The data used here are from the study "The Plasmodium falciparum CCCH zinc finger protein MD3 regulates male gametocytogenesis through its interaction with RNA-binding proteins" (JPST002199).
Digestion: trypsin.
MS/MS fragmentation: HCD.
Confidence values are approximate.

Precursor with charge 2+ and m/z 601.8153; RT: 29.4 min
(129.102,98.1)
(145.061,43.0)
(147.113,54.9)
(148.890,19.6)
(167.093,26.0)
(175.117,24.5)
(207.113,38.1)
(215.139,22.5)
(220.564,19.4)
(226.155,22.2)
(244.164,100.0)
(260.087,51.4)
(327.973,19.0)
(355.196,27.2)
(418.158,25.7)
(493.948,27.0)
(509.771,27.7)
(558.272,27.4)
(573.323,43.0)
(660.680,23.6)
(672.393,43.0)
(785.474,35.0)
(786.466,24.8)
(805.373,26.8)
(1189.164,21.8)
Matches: {"SGDSALVSLEPK": "near certain, 99%"}
Modified residues: none
Molecular formula: C51H87N13O20
Precursor error: -2.5 ppm
Matched intensity: 61%
Residues whose order the peaks leave open: S1-G2, S4-A5, S8-E10
Fragment ions:
(129.102,98.1) [y1-H2O+]
(145.061,43.0) [b2+]
(147.113,54.9) [y1+]
(148.890,19.6) [?]
(167.093,26.0) [?]
(175.117,24.5) [?]
(207.113,38.1) [?]
(215.139,22.5) [?]
(220.564,19.4) [?]
(226.155,22.2) [y2-H2O+]
(244.164,100.0) [y2+]
(260.087,51.4) [b3+]
(327.973,19.0) [?]
(355.196,27.2) [y3-H2O+]
(418.158,25.7) [b5+]
(493.948,27.0) [?]
(509.771,27.7) [?]
(558.272,27.4) [?]
(573.323,43.0) [y5+]
(660.680,23.6) [?]
(672.393,43.0) [y6+]
(785.474,35.0) [y7+]
(786.466,24.8) [?]
(805.373,26.8) [?]
(1189.164,21.8) [?]